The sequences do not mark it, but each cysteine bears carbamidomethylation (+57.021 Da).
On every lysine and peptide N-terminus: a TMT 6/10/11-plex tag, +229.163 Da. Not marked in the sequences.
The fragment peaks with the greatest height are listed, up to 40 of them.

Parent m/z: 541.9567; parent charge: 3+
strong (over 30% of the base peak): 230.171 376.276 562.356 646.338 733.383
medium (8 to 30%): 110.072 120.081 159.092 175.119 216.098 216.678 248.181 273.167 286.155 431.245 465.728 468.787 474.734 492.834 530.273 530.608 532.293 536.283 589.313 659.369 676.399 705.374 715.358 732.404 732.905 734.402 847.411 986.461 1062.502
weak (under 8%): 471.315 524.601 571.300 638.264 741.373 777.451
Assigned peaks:
376.28 y1 +K
562.36 y2 +W
676.40 y3 +N
777.45 y4 +T
431.25 b3 +SGG
532.29 b4 +T
589.31 b5 +G
646.34 b6 +G
847.41 b8 +SN
1062.50 b10 +TN
273.17 y2-17^2
659.37 y3-17
571.30 b5-18
715.36 b7-18
536.28 precursor-17^3
216.10 int. NT
159.09 imm W
230.17 cleaved tag
Call: SGGTGGSNTNWK
Probability correct: 99%
Lower-ranked matches: none
Chemical formula: C63[13C]8H112N18[15N]2O23
Share of listed intensity explained: 61%
Source protein: Replication protein A subunit (Rpa1, Q7TP21)
Protein positions: 490-501

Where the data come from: Sample: Rattus norvegicus. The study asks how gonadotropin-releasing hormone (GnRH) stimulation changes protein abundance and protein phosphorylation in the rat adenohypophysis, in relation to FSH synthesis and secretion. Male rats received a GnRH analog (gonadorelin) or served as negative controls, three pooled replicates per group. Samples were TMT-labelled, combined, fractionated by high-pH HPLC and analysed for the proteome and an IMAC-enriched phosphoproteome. Sample details: material: adenohypophysis; multiplexed conditions: negative control and GnRH (gonadorelin) treated. The proteins were cleaved with trypsin. Acquisition: HCD on Q Exactive HF.